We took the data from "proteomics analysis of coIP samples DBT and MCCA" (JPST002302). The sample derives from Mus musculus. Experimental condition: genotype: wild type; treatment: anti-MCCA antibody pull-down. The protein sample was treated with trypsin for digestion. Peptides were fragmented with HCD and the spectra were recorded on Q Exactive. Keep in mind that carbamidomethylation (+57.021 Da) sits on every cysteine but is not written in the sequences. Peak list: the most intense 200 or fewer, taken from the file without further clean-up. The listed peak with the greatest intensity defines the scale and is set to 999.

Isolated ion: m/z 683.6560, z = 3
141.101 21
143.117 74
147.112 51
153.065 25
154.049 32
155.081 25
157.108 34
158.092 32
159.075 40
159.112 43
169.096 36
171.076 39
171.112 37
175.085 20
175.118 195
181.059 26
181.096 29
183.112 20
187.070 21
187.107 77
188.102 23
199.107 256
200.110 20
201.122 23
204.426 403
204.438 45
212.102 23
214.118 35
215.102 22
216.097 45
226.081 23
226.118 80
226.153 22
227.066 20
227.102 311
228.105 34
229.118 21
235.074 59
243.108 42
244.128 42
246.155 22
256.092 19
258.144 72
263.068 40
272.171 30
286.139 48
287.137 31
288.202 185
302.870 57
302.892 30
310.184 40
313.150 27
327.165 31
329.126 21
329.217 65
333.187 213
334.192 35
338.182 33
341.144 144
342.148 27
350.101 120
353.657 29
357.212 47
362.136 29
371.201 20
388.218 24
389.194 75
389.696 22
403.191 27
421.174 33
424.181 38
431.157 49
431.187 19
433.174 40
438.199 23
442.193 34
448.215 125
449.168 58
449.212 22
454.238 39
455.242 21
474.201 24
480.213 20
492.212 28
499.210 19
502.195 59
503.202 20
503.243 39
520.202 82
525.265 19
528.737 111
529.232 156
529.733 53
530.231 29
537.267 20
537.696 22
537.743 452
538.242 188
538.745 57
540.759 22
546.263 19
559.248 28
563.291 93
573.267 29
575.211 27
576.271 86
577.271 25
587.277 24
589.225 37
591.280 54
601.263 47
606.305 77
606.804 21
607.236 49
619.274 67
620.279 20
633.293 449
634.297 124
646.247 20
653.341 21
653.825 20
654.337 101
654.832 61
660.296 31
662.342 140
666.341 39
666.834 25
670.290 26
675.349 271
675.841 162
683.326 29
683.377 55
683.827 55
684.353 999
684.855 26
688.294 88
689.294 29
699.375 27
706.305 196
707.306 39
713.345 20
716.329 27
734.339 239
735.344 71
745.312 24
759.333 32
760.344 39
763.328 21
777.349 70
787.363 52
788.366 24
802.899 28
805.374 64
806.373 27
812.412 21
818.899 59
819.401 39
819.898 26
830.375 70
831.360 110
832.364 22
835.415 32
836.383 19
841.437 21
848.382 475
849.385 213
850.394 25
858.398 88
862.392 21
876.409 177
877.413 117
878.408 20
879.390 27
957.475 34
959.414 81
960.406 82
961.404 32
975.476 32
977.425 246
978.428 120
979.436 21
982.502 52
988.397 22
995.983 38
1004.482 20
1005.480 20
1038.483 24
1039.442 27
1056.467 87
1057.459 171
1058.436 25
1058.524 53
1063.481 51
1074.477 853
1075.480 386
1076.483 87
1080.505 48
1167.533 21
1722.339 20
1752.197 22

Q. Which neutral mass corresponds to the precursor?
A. 2047.946 Da. Working: subtract the proton mass 1.00728 from the m/z, then multiply by 3.

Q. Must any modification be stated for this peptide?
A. Yes. To report: oxidation on M6.

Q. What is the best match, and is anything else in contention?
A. VSGISM(ox)DVAVPENTGQDSAR 0.99

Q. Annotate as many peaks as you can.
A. int GI-CO (143.12), y1-H2O (157.11), y1-NH3 (158.09), int TG (159.08), a2 (159.11), b2-H2O (169.10), int GI (171.11), y1 (175.12), int IS-H2O (183.11), b2 (187.11), int PE-CO (199.11), int PE-CO isotope (200.11), int IS (201.12), int DV (215.10), y4-NH3++ (216.10), b3-H2O (226.12), int PE (227.10), int PE isotope (228.11), int SM(ox) (235.07), b3 (244.13), y2 (246.16), int SGI (258.14), int M(ox)D (263.07), int DVA (286.14), a4 (329.22), y3 (333.19), y3 isotope (334.19), int PEN (341.14), int PEN isotope (342.15), int SM(ox)D (350.10), b4 (357.21), int M(ox)DV (362.14), y4-NH3 (431.19), int M(ox)DVA (433.17), int PENT (442.19), y4 (448.22), int SM(ox)DV (449.17), y9-H2O++ (480.21), int PENTG (499.21), y10-H2O++ (528.74), y10-NH3++ (529.23), y10-NH3++ isotope (529.73), y10-NH3++ 2nd isotope (530.23), y10++ (537.74), y10++ isotope (538.24), y10++ 2nd isotope (538.75), y5-NH3 (559.25), b6-H2O (573.27), y5 (576.27), y5 isotope (577.27), y11++ (587.28), b6 (591.28), y6 (633.29), y6 isotope (634.30), b7-H2O (688.29), b7-H2O isotope (689.29), b7 (706.31), b7 isotope (707.31), y7-H2O (716.33), y7 (734.34), y7 isotope (735.34), b8-H2O (787.36), b8-H2O isotope (788.37), b8 (805.37), b8 isotope (806.37), b9-CH4SO (812.41), y8-H2O (830.38), y8-NH3 (831.36), y8-NH3 isotope (832.36), y8 (848.38), y8 isotope (849.39), y8 2nd isotope (850.39), b9-H2O (858.40), b9 (876.41), b9 isotope (877.41), b10-H2O (957.48), y9-H2O (959.41), y9-NH3 (960.41), y9-NH3 isotope (961.40), b10 (975.48), y9 (977.43), y9 isotope (978.43), y9 2nd isotope (979.44), y10-H2O (1056.47), y10-NH3 (1057.46), y10 (1074.48), y10 isotope (1075.48), y10 2nd isotope (1076.48)

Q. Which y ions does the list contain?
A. y1, y2, y3, y4, y5, y6, y7, y8, y9, y10 and y11.

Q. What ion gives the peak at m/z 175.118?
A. The ion at m/z 175.118 is y1, corresponding to the last residue (R), charge 1+.

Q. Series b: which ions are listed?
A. b2, b3, b4, b6, b7, b8, b9 and b10.